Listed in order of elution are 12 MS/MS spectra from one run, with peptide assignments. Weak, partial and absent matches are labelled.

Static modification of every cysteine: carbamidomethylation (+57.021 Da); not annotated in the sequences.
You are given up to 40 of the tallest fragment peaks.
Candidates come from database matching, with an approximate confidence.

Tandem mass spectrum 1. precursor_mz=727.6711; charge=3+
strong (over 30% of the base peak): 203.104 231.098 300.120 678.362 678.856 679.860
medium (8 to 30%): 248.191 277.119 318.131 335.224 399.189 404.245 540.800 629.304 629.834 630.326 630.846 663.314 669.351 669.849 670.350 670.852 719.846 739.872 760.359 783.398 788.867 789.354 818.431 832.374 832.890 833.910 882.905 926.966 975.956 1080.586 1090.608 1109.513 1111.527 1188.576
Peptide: TESVTSGPM(+15.99)SPEGSPSK(+4.03)S(+79.97)PSK(+4.03)
Confidence: 90%
Lower-ranked matches: TESVTSGPM(+15.99)SPEGSPS(+79.97)K(+4.03)SPSK(+4.03) (5%)
Localization is not certain.
Theoretical neutral mass: 2179.9796 Da | Bonds covered: 9 of 20 | Taxon: Homo sapiens
Fragment matches, assuming the first: 203.104 [a2] | 231.098 [b2] | 300.120 [b3-18] | 882.905 [y17^2+] | 318.131 [b3] | 404.245 [y4-98] | 1188.576 [y11] | 926.966 [y19-98^2+] | 832.374 [y16^2+] | 833.910 [y17-98^2+] | 335.224 [y3] | 788.867 [y15^2+] | 783.398 [y16-98^2+] | 739.872 [y15-98^2+] | 818.431 [y7] | 975.956 [y19^2+] | 1090.608 [y11-98] | 629.304 [y12-18^2+] | 760.359 [y14^2+] | 399.189 [b4-18]

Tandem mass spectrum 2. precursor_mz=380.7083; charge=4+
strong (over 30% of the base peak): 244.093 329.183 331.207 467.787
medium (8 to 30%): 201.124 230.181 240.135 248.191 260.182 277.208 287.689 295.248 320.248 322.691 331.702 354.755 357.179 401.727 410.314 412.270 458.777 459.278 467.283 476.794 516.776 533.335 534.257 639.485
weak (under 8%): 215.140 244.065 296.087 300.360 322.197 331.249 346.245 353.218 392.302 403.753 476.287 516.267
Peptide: AGDLLEDS(+79.97)PK(+4.03)R(+6.02)PK(+4.03)
Confidence: 99%
Theoretical neutral mass: 1518.7990 Da | Bonds covered: 5 of 12 | Taxon: Homo sapiens
Fragment matches: 244.093 [b3] | 329.183 [a4] | 476.794 [y8-98^2+] | 516.776 [y8-18^2+] | 412.270 [y7-98^2+] | 248.191 [y2] | 320.248 [y5^2+] | 410.314 [y3] | 357.179 [b4] | 533.335 [y9-98^2+] | 354.755 [y6-98^2+] | 639.485 [y5] | 260.182 [R(+6.02)P internal] | 295.248 [K(+4.03)R(+6.02) internal] | 230.181 [y2-18] | 392.302 [y3-18]

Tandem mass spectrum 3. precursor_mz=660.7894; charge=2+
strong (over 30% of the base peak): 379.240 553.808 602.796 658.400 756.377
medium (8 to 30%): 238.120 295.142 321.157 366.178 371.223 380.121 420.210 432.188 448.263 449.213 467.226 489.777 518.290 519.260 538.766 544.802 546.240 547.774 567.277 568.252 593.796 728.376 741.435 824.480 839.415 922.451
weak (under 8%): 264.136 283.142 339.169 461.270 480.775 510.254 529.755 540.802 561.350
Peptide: AGGPTT(+79.97)PLS(+79.97)PTR(+6.02)
Confidence: 98%
Theoretical neutral mass: 1319.5619 Da | Bonds covered: 5 of 11 | Taxon: Homo sapiens
Fragment matches: 658.400 [y6-98] | 379.240 [y3] | 756.377 [y6] | 839.415 [y7-98] | 420.210 [y7-98^2+] | 448.263 [y4-98] | 519.260 [y9-98^2+] | 568.252 [y9^2+] | 366.178 [b5-18] | 546.240 [y4] | 467.226 [b6-98] | 380.121 [PTT(+79.97) internal] | 547.774 [y10-98^2+] | 283.142 [b4] | 561.350 [y5-98]

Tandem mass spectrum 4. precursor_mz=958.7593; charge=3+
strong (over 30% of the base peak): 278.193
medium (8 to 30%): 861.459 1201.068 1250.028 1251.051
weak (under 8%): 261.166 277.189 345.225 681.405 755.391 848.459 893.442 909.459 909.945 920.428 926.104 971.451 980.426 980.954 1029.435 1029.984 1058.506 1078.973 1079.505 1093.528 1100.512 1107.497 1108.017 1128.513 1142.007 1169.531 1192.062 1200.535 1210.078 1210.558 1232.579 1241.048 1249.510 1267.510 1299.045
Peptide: S(+79.97)ESGTDLR(+6.02)EHS(+79.97)PSESEK(+4.03)EVVGADPR(+6.02)
Confidence: 40%
Lower-ranked matches: SES(+79.97)GTDLR(+6.02)EHS(+79.97)PSESEK(+4.03)EVVGADPR(+6.02) (30%); SESGT(+79.97)DLR(+6.02)EHS(+79.97)PSESEK(+4.03)EVVGADPR(+6.02) (10%)
Localization is not certain.
Fragment matches, assuming the first: 278.193 [y2] | 1250.028 [b23-98^2+] | 926.104 [parent-98^3+] | 1299.045 [b23^2+] | 1128.513 [b20-98^2+] | 755.391 [y14^2+] | 1100.512 [b10-98] | 1267.510 [b11-98] | 848.459 [y8] | 1078.973 [b19-98^2+] | 261.166 [y2-17] | 1029.435 [b18-98^2+]

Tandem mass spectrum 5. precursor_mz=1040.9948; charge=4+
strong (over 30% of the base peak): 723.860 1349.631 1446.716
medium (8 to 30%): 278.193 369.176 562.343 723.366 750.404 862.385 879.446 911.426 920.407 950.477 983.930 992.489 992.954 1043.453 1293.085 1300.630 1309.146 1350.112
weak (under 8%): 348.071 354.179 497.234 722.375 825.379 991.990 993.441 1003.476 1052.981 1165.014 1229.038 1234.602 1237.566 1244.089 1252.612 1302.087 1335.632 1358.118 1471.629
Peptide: QYEGPLHHYR(+6.02)PQQES(+79.97)PSPQQQLPPSSQAEGMGQVPR(+6.02)
Confidence: 45%
Lower-ranked matches: QYEGPLHHYR(+6.02)PQQESPS(+79.97)PQQQLPPSSQAEGMGQVPR(+6.02) (40%)
Localization is not certain.
Taxon: Homo sapiens
Fragment matches, assuming the first: 723.860 [y14^2+] | 1446.716 [y14] | 750.404 [y7] | 278.193 [y2] | 950.477 [y9] | 1293.085 [b21-17^2+] | 369.176 [PPSS internal] | 562.343 [y5] | 879.446 [y8] | 1309.146 [b22-98^2+] | 1234.602 [y12-18] | 1252.612 [y12] | 1237.566 [b20^2+] | 1165.014 [b19-17^2+] | 825.379 [b7] | 1358.118 [b22^2+] | 354.179 [PQQ internal] | 1229.038 [b20-17^2+] | 497.234 [PPSSQ internal]

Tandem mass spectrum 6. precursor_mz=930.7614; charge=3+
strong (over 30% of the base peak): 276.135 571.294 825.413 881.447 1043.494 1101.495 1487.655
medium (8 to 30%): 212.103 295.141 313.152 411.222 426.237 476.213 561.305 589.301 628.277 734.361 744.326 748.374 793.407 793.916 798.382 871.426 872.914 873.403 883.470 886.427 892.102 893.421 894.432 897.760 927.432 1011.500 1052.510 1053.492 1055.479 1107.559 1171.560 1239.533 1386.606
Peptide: LPNTYPNSSS(+79.97)PGPGGLGGSVHYATM(+15.99)AR(+6.02)
Confidence: 55%
Lower-ranked matches: LPNTYPNSS(+79.97)SPGPGGLGGSVHYATM(+15.99)AR(+6.02) (15%); LPNTYPNS(+79.97)SSPGPGGLGGSVHYATM(+15.99)AR(+6.02) (15%)
Localization is not certain.
Taxon: Homo sapiens
Fragment matches, assuming the first: 1043.494 [b10-98] | 825.413 [y17^2+] | 571.294 [y5] | 1101.495 [y22^2+] | 1171.560 [y11] | 1052.510 [y22-98^2+] | 871.426 [y7] | 212.103 [GPG internal] | 561.305 [a5] | 589.301 [b5] | 748.374 [y15^2+] | 295.141 [PNT-18 internal] | 313.152 [PNT internal] | 734.361 [y6] | 426.237 [b4] | 476.213 [PNTY internal] | 1107.559 [y11-64]

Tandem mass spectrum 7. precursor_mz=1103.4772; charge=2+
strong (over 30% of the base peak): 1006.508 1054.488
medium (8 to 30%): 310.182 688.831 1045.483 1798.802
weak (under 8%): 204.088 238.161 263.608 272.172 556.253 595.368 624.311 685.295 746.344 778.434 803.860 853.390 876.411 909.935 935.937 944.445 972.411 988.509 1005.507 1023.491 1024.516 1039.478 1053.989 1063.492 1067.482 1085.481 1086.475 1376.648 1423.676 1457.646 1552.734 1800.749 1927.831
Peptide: YGS(+79.97)IVDDER(+6.02)LSAEEMDER(+6.02)
Confidence: 99%
Theoretical neutral mass: 2204.9336 Da | Bonds covered: 11 of 17 | Taxon: Homo sapiens
Fragment matches: 1054.488 [parent-98^2+] | 310.182 [y2] | 688.831 [y11^2+] | 1798.802 [b16-98] | 746.344 [y12^2+] | 909.935 [y15^2+] | 944.445 [y16-98^2+] | 1086.475 [y9 isotope] | 803.860 [y13^2+] | 685.295 [y5] | 1085.481 [y9] | 1376.648 [y11] | 556.253 [y4] | 1927.831 [b17-98] | 1423.676 [b13-98] | 1067.482 [y9-18] | 853.390 [y14^2+] | 624.311 [y10^2+] | 972.411 [y8] | 1552.734 [b14-98] | 1023.491 [b9-98]

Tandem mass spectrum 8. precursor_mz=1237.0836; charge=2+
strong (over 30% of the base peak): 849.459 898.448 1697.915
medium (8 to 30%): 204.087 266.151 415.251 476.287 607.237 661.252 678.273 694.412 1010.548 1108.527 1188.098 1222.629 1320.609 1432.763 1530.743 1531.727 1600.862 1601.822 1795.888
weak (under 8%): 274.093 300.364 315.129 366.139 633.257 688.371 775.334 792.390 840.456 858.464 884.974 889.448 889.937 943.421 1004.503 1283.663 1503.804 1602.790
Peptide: DFTNEAPPAPLPDASASPLS(+79.97)PHR(+6.02)
Confidence: 90%
Theoretical neutral mass: 2472.1418 Da | Bonds covered: 8 of 22 | Taxon: Homo sapiens
Fragment matches: 849.459 [y17-98^2+] | 898.448 [y17^2+] | 1697.915 [y17-98] | 1432.763 [y14-98] | 415.251 [y3] | 266.151 [APP internal] | 1795.888 [y17] | 476.287 [PPAPL internal] | 1530.743 [y14] | 1222.629 [y12-98] | 1188.098 [parent-98^2+] | 1320.609 [y12] | 1600.862 [y16-98] | 607.237 [b5] | 678.273 [b6] | 1108.527 [y10] | 1010.548 [y10-98] | 661.252 [b6-17] | 694.412 [y6-98] | 889.448 [y17-18^2+] | 315.129 [NEA internal] | 889.937 [y17-17^2+] | 792.390 [y6] | 943.421 [b9] | 1503.804 [y15-98] | 884.974 [y18-98^2+] | 775.334 [b7]

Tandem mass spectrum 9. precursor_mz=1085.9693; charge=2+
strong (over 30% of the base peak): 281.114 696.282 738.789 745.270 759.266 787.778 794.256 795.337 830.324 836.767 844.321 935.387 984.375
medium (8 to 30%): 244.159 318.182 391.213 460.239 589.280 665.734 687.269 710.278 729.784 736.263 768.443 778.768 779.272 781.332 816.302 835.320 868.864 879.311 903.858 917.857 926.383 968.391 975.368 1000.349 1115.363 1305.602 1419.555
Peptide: T(+79.97)VDSQGPTPVCT(+79.97)PTFLER(+6.02)
Confidence: 25%
Lower-ranked matches: TVDS(+79.97)QGPTPVCT(+79.97)PTFLER(+6.02) (10%); SRS(+79.97)SSGSSPCHSWSPATRR picked at isotope +1 (10%)
Fragment matches, assuming the first: 768.443 [y6] | 1305.602 [y10]

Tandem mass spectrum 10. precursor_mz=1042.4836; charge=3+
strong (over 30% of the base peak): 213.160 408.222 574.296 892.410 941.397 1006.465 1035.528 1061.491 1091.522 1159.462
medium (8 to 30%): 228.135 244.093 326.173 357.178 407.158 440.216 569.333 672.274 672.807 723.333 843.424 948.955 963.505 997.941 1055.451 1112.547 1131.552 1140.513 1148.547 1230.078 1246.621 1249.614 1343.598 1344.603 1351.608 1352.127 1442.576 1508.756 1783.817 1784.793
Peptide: VLLNEYNGIDLPVENPADGTR(+6.02)S(+79.97)PS(+79.97)PCK(+4.03)
Confidence: 85%
Lower-ranked matches: VLLNEYNGIDLPVENPADGT(+79.97)R(+6.02)SPS(+79.97)PCK(+4.03) (10%)
Localization is not certain.
Theoretical neutral mass: 3124.4223 Da | Bonds covered: 11 of 26 | Taxon: Homo sapiens
Fragment matches, assuming the first: 213.160 [b2] | 408.222 [y3] | 892.410 [y16-98^2+] | 1061.491 [y9-98] | 574.296 [y5-98] | 1159.462 [y9] | 1091.522 [y20-98^2+] | 1006.465 [y18-98^2+] | 941.397 [y16^2+] | 1148.547 [y21-98^2+] | 1344.603 [y12-98] | 672.274 [y5] | 228.135 [LN internal] | 357.178 [LNE internal] | 244.093 [NE internal] | 948.955 [y17-98^2+] | 997.941 [y17^2+] | 440.216 [PVEN internal] | 1140.513 [y20^2+] | 1230.078 [y22-98^2+] | 569.333 [b5] | 1055.451 [y18^2+] | 1783.817 [y16-98] | 1442.576 [y12] | 1351.608 [y24-98^2+] | 672.807 [y12-98^2+] | 326.173 [DLP internal] | 407.158 [NEY internal] | 1343.598 [y23^2+] | 1131.552 [b10]

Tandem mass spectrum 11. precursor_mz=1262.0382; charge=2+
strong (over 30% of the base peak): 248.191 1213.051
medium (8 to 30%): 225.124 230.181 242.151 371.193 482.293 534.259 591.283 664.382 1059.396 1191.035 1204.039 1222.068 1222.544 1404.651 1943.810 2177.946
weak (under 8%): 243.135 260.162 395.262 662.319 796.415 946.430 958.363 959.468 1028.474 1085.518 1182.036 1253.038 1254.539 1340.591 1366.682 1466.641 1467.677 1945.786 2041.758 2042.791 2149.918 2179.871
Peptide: SLQY(+79.97)GAEETPLAGS(+79.97)YGAADSFPK(+4.03)
Confidence: 60%
Lower-ranked matches: S(+79.97)LQYGAEETPLAGS(+79.97)YGAADSFPK(+4.03) (25%)
Localization is not certain.
Taxon: Homo sapiens
Fragment matches, assuming the first: 1213.051 [parent-98^2+] | 248.191 [y2] | 482.293 [y4] | 242.151 [LQ internal] | 1943.810 [b19-98] | 2177.946 [b21-98] | 230.181 [y2-18] | 1059.396 [b9] | 1466.641 [b14-98] | 1366.682 [y14-98] | 958.363 [b8] | 1340.591 [b12] | 959.468 [y9] | 395.262 [y3] | 1253.038 [parent-18^2+] | 1254.539 [y12] | 1085.518 [y11-98] | 796.415 [y8] | 2041.758 [b19]

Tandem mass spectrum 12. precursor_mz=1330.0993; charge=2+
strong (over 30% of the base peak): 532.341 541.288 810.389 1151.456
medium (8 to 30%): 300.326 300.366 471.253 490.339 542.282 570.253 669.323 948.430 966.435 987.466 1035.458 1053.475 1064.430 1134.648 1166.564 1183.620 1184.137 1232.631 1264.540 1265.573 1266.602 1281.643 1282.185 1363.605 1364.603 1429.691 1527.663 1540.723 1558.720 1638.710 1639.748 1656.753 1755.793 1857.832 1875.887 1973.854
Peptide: SESGGLGVSMVEYVLSSS(+79.97)PGDSCLR(+6.02)
Confidence: 85%
Theoretical neutral mass: 2658.1650 Da | Bonds covered: 6 of 24 | Taxon: Homo sapiens
Fragment matches: 810.389 [y7] | 541.288 [y4] | 1151.456 [y10] | 1264.540 [y11] | 1166.564 [y11-98] | 1053.475 [y10-98] | 1364.603 [y12 isotope] | 1363.605 [y12] | 570.253 [b7-18] | 966.435 [y9-98] | 669.323 [b8-18] | 1064.430 [y9]

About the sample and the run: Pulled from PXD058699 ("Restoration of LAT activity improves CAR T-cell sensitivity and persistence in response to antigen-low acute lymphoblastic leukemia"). Taxon: Homo sapiens. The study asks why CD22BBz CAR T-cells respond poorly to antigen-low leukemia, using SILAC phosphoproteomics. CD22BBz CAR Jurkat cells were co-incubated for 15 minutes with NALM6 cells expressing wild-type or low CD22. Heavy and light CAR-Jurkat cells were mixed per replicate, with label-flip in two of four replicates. Sample details: strain: Jurkat (CD22BBz CAR clone) co-incubated with NALM6; material: cells; time: 15 min co-incubation; extract: phosphopeptides (TiO2 and Fe-NTA enrichment); fraction: high pH fraction 11. The protein sample was treated with trypsin for digestion. Recorded with HCD fragmentation (instrument: Q Exactive HF-X).